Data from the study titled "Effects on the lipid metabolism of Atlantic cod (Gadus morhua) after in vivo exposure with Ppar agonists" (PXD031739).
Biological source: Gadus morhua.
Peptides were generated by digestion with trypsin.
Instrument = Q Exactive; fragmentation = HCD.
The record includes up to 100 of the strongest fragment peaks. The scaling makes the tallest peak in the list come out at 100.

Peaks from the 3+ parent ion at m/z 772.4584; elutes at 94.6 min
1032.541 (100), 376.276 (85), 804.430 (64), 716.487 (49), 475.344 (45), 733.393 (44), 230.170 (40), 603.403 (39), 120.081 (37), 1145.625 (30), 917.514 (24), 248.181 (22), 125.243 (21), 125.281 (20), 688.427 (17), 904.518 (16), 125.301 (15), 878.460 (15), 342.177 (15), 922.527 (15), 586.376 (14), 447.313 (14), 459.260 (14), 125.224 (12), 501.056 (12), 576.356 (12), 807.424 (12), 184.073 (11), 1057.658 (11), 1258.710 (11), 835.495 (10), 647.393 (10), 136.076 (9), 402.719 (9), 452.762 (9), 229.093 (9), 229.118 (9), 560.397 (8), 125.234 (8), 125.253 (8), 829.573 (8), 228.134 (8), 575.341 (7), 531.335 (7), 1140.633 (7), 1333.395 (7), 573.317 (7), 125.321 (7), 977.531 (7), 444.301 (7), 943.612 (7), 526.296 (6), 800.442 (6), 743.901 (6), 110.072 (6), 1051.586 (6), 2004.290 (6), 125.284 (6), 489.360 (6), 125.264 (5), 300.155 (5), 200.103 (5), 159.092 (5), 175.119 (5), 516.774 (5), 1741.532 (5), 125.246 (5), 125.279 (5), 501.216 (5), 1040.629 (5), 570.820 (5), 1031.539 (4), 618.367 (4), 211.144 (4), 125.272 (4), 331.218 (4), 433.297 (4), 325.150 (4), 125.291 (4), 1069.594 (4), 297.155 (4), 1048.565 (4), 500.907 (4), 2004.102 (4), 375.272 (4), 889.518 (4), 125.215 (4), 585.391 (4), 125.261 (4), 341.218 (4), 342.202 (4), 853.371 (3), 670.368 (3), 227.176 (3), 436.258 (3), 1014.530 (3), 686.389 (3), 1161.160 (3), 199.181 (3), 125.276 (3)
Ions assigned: y1 +K(tmt) 376.276; y2 +V 475.344; y3 +Q 603.403; y4 +L 716.487; y5 +L 829.573; y6 +N 943.612; y7 +N 1057.658; b1 +(tmt)-T 331.218; b2 +I 444.301; b3 +S 531.335; b4 +S 618.367; b5 +D 733.393; b6 +A 804.430; b7 +I 917.514; b8 +D 1032.541; b9 +L 1145.625; b10 +I 1258.710; y3-18 585.391; y3-17 586.376; y7-17 1040.629; b8-18 1014.530; a7 889.518; int LI-28 199.181; int LI 227.176; int IN 228.134; int NN 229.093; int ID 229.118; int DAI 300.155; int LIN 341.218; int INN 342.177; int IDL 342.202; tag ion 230.170
Candidate: (tmt)-TISSDAIDLINNLLQVK(tmt) [0.99]
Mods: a TMT 6/10/11-plex tag on the N-terminus and a TMT 6/10/11-plex tag on K17 | Molecular formula: C97[13C]8H181N23[15N]2O32 | Mass error: +0.9 ppm | Intensity explained: 55% | Cleavages seen: 16 of 16 | Precursor neutral mass: 2314.353 Da